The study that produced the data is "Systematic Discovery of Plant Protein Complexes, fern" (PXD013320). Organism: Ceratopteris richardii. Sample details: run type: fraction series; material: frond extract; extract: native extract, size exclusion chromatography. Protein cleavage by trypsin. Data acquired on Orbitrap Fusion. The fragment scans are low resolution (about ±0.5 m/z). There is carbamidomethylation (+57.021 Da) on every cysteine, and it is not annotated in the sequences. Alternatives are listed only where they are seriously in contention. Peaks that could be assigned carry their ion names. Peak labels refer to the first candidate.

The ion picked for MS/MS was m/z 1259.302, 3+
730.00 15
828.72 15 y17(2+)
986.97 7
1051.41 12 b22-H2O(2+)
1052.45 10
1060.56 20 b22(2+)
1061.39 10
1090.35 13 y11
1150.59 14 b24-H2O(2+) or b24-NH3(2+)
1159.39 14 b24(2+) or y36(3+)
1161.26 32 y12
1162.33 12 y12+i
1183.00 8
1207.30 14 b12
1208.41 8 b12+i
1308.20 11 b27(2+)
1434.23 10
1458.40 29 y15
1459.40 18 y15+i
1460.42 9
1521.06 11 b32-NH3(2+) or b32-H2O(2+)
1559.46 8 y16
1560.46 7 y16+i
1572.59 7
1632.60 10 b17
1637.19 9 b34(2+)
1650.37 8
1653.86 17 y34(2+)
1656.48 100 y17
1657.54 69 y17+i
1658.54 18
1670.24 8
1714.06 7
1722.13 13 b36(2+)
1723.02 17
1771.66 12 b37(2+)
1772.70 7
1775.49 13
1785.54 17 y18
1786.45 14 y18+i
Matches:
* SPDVAPQSKPEAPAASVAASEEPTPTVAASDVSQAVVSK	fairly high, 90%
Theoretical neutral mass: 3774.8800 Da
Backbone bonds with an ion: 12 of 38
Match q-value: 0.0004
Protein match: Uncharacterized protein (KP509_34G020300, A0A8T2QHW0)
Protein's organism: Ceratopteris richardii
Precursor neutral mass: 3774.884 Da